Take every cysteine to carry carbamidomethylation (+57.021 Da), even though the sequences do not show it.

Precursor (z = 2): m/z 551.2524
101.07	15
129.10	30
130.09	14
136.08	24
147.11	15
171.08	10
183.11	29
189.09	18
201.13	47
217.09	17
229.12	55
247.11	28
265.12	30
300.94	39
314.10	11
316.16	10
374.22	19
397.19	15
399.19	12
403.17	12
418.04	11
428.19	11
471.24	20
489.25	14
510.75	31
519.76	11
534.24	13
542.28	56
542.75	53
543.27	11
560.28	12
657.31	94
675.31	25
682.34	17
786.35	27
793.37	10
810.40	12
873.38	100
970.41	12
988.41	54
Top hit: LDSEDAN[-17.0265]GAAR (75%); another sequence or form (25%)
Observed mass: 1100.490 Da
Fragment ions: y(9) (873.38) | y(7) (657.31) | y(6) (542.28) | b(2) (229.12) | y(10) (988.41) | a(2) (201.13) | y(8) (786.35) | y(5) (471.24) | y(4) (374.22) | int SE-28 (189.09) | int SE (217.09) | y(10)-18 (970.41) | y(9)-18(2+) (428.19) | b(3) (316.16)

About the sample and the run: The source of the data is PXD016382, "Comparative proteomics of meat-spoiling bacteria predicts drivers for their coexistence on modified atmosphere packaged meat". Recorded for this sample: material: bacterial cells; medium: meat simulation medium; time: exponential growth phase. Cleaved with trypsin. MS instrument: Q Exactive HF-X | fragmentation: HCD.